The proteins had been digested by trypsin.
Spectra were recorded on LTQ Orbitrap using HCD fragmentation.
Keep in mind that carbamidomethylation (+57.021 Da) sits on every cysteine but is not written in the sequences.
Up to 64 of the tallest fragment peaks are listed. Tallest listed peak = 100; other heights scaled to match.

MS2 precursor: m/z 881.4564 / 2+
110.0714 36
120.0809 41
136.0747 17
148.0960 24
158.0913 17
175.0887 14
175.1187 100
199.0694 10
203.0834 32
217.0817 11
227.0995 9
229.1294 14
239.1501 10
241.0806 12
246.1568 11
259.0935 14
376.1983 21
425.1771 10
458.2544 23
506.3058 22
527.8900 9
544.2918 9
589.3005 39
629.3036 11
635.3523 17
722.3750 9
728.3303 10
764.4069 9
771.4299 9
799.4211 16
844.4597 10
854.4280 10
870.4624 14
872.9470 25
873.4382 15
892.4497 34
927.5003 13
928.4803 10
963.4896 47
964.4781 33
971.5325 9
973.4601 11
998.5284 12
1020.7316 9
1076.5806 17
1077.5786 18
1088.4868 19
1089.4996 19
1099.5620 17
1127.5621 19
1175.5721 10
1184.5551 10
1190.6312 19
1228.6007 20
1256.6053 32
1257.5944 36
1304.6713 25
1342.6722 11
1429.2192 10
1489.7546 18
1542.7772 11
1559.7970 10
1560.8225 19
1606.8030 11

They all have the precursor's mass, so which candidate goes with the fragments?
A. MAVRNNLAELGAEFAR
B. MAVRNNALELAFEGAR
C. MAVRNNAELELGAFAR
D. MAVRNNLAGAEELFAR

The answer is D.

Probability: 99%
Peak assignments: 175.1187: y1; 963.4896: y9; 120.0809: imm F; 892.4497: y8; 1256.6053: b12; 203.0834: b2; 872.9470: precursor-NH3^2+; 1304.6713: y12; 458.2544: b4; 506.3058: y4; 376.1983: y3-NH3; 1127.5621: b11; 1190.6312: y11; 1077.5786: y10 isotope; 1076.5806: y10; 1099.5620: a11; 158.0913: y1-NH3; 635.3523: y5; 799.4211: b7; 259.0935: internal-EE; 229.1294: y2-NH3; 870.4624: b8; 175.0887: a2; 927.5003: b9; 241.0806: internal-EE-H2O; 998.5284: b10; 246.1568: y2; 1542.7772: y14-NH3; 722.3750: y13-NH3^2+; 771.4299: a7; 764.4069: y6